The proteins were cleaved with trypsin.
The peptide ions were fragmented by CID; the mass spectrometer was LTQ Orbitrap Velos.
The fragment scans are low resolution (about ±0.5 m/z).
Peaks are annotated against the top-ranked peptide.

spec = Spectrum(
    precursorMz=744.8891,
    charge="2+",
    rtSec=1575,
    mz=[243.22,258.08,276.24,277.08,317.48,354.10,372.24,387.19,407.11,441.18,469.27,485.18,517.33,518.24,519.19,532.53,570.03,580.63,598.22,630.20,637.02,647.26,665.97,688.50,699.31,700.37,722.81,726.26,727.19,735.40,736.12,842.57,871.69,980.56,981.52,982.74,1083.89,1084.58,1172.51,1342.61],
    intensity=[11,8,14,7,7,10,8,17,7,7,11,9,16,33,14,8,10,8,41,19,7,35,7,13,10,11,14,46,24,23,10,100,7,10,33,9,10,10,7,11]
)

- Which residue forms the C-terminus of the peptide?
  Lysine, i.e. K.

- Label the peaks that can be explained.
  y5 = 517.33, y8 +PEV = 842.57, y10 +NQ = 1084.58, y12^2 +YQ = 688.50, b5 = 647.26, b10 = 1172.51, b12 +GI = 1342.61, y2-NH3 = 243.22, b3-H2O = 387.19, b5-NH3 = 630.20, b6-H2O = 726.26, p-H2O^2 = 736.12, b6-H2O 13C = 727.19

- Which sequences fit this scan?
  1. IYQNQPEVAEGIK 99%